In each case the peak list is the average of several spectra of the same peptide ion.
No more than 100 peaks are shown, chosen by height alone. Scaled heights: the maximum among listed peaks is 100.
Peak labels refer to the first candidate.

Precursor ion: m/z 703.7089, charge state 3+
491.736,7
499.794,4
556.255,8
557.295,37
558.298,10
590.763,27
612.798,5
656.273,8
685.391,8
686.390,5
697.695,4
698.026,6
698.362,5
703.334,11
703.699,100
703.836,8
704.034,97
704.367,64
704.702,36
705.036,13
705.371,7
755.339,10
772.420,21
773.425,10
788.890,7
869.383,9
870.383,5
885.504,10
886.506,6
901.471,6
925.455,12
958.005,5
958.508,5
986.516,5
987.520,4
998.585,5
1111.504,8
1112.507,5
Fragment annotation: 491.74 is b9++; 499.79 is y9++; 556.26 is b10++; 557.30 is y5; 558.30 is y5 M+1; 612.80 is b11++; 656.27 is b6; 685.39 is y6; 686.39 is y6 M+1; 697.70 is p-H2O+++; 698.03 is p-H2O+++ M+1; 698.36 is p-H2O+++ M+2; 703.70 is p+++; 704.03 is p+++ M+1; 704.37 is p+++ M+2; 704.70 is p+++ M+3; 755.34 is b7; 772.42 is y7; 773.43 is y7 M+1; 869.38 is b8; 870.38 is b8 M+1; 885.50 is y8; 886.51 is y8 M+1; 958.01 is y17++; 958.51 is y17++ M+1; 986.52 is y18++; 998.59 is y9; 1111.50 is b10; 1112.51 is b10 M+1
Candidates, best first:
- HGC[+57.0215]TSLVNLELLSKPPSTR 99%
Mods: carbamidomethylation on C3 | Theoretical neutral mass: 2108.1048 Da

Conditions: Organism of origin: Zea mays. Fragment ions were generated by CID.